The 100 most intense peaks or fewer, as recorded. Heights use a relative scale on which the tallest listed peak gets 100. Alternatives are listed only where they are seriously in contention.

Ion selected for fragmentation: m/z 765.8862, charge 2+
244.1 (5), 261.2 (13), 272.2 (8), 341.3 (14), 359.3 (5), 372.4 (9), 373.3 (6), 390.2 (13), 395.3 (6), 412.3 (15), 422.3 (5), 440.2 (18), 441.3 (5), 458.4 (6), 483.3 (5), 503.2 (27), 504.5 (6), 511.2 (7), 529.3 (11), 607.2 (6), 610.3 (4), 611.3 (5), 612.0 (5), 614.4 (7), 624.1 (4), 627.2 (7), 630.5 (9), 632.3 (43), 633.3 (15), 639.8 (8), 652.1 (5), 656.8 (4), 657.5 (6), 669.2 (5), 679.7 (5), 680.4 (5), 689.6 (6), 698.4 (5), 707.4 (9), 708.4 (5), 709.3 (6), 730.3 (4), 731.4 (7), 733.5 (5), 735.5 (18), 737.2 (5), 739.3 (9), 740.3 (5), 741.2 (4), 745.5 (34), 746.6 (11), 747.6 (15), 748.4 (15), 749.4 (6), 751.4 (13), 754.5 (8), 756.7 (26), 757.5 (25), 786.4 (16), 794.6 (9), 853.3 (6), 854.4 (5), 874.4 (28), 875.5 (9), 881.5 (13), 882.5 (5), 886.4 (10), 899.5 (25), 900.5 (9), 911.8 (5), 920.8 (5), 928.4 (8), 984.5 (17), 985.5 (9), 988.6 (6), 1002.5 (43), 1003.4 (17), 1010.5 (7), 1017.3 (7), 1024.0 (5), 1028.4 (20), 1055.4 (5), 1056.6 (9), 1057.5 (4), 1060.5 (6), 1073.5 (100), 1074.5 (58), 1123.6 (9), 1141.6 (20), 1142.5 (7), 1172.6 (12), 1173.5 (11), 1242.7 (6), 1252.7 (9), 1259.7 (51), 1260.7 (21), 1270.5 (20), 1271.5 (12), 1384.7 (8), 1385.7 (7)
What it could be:
* DGVSVAQEIELENK (0.99)
Elemental formula: C64H107N17O26 | Calculated monoisotopic mass: 1529.7573 Da | Error: +0.3 ppm | Explained intensity: 65% | Backbone bonds with an ion: 11 of 13 | Precursor neutral mass: 1529.758 Da
Peak labels:
| m/z | ion |
|---|---|
| 261.2 | y2 |
| 390.2 | y3 |
| 503.2 | y4 |
| 632.3 | y5 |
| 745.5 | y6 |
| 874.4 | y7 |
| 1002.5 | y8 |
| 1073.5 | y9 |
| 1172.6 | y10 |
| 1259.7 | y11 |
| 630.5 | y11++ |
| 272.2 | b3 |
| 359.3 | b4 |
| 529.3 | b6 |
| 786.4 | b8 |
| 899.5 | b9 |
| 1028.4 | b10 |
| 1141.6 | b11 |
| 1270.5 | b12 |
| 1384.7 | b13 |
| 614.4 | y5-H2O |
| 984.5 | y8-H2O |
| 1056.6 | y9-NH3 |
| 341.3 | b4-H2O |
| 440.2 | b5-H2O |
| 511.2 | b6-H2O |
| 881.5 | b9-H2O |
| 1010.5 | b10-H2O |
| 1123.6 | b11-H2O |
| 1252.7 | b12-H2O |
| 441.3 | b5-H2O M+1 |
| 633.3 | y5 M+1 |
| 746.6 | y6 M+1 |
| 875.5 | y7 M+1 |
| 900.5 | b9 M+1 |
| 1003.4 | y8 M+1 |
| 1057.5 | y9-NH3 M+1 |
| 1074.5 | y9 M+1 |
| 1142.5 | b11 M+1 |
| 1173.5 | y10 M+1 |
| 1260.7 | y11 M+1 |
| 1271.5 | b12 M+1 |
| 1385.7 | b13 M+1 |

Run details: Organisms in this study: Bathymodiolus thermophilus and Bathymodiolus azoricus. Proteolytic enzyme: trypsin. Fragment m/z values are accurate only to about 0.5.